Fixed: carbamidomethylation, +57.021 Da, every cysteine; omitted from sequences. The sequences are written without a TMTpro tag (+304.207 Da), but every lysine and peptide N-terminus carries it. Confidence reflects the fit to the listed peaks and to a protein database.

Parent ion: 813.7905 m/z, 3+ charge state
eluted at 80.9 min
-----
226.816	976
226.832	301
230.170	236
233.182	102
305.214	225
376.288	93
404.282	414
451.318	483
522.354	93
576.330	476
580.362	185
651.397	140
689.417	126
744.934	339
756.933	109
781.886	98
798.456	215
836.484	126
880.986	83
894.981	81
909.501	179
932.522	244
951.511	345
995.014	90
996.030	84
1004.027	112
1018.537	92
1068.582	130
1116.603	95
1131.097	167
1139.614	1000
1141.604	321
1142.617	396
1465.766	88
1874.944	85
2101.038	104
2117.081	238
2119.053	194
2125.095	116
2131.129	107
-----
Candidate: VGDLFDKET(fo)FAEK (confidence 90%)
PTMs: formylation on T9
Molecular formula: C93[13C]21H178N18[15N]6O33
Error: -0.7 ppm
Explained intensity: 44%
Bond coverage: 10 of 12
Labelled peaks: 451.318 is y1; 580.362 is y2; 651.397 is y3; 798.456 is y4; 744.934 is y7^2+; 932.522 is y10^2+; 1018.537 is y12^2+; 404.282 is b1; 576.330 is b3; 689.417 is b4; 836.484 is b5; 951.511 is b6; 756.933 is b8^2+; 894.981 is b10^2+; 995.014 is b12^2+; 909.501 is y5-H2O; 376.288 is a1; 305.214 is whole tag

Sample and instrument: The protease used was trypsin. Instrument = Orbitrap Fusion Lumos.